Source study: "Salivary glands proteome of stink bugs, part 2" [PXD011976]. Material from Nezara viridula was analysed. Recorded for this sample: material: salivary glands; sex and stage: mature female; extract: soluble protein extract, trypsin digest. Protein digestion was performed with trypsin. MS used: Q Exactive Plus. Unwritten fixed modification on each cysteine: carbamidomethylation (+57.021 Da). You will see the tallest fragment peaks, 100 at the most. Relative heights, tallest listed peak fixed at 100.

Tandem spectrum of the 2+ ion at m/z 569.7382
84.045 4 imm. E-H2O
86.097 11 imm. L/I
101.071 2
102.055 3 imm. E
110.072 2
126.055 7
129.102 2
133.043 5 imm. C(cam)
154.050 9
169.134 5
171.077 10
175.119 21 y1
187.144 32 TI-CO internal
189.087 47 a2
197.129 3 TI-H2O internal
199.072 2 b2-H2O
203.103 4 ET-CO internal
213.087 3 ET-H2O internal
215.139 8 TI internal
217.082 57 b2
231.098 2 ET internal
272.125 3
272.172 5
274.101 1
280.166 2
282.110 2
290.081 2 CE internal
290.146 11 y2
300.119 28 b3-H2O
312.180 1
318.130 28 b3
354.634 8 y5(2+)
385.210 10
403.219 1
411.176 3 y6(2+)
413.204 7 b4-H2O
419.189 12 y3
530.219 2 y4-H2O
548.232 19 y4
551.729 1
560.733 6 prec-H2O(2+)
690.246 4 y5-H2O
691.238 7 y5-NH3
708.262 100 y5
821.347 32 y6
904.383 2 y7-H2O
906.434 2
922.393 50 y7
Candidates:
- SETICEEDR (0.99)
Modified residues: only the fixed ones | Chemical formula: C43H71N13O21S | Monoisotopic mass: 1137.4608 Da | Explained intensity: 89% | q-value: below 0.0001 | Species: Nezara viridula